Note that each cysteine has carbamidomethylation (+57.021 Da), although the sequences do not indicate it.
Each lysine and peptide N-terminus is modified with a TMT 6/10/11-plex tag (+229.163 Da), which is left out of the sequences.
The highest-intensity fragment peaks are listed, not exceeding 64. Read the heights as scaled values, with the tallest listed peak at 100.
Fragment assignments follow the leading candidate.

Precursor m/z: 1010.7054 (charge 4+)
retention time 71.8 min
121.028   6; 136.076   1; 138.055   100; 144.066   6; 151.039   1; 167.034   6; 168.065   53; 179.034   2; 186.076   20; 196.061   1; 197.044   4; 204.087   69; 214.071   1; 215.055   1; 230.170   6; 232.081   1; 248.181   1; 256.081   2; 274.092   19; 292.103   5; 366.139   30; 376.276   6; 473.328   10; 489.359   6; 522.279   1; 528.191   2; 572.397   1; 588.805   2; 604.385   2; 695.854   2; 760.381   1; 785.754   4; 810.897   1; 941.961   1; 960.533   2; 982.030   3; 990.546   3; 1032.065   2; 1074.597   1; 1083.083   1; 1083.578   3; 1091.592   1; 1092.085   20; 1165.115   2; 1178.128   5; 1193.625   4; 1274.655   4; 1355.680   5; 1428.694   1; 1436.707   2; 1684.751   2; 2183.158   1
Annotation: 376.276 = y1 +K; 489.359 = y2 +I; 604.385 = y3 +D; 960.533 = y6 +NNQ; 522.279 = b2 +YE; 138.055 = HexNAc fragment; 144.066 = HexNAc fragment; 168.065 = HexNAc-2H2O; 186.076 = HexNAc-H2O; 204.087 = HexNAc; 274.092 = NeuAc-H2O; 292.103 = NeuAc; 366.139 = HexHexNAc; 528.191 = Hex2HexNAc; 990.546 = Y0++; 1092.085 = Y1++; 1165.115 = Y1+Fuc++; 1193.625 = Y2++; 1274.655 = Y3++; 1355.680 = Y4++; 1436.707 = Y5++; 2183.158 = Y1; 136.076 = imm(Y); 230.170 = whole tag
Possible sequences:
1) YEN(+2059.73)LSAINNQDIK, 0.90
Formula: C160[13C]8H273N25[15N]2O85 | Calculated mass: 4038.8079 Da | Bonds covered: 5 of 12 | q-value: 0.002 | Neutral mass: 4038.792 Da | Residues the ladder does not order: Y1-E2, N3-I7, N8-Q10

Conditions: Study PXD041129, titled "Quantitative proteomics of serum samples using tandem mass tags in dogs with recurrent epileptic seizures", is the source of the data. The sample was taken from Canis lupus. Serum proteins reduced, alkylated, acetone precipitated, trypsin digested, TMT six-plex labeled, combined with internal standard pool; nanoLC C18 120 min gradient, Q Exactive Plus DDA Top8. The sample: material: serum. Enzyme used for proteolysis: trypsin.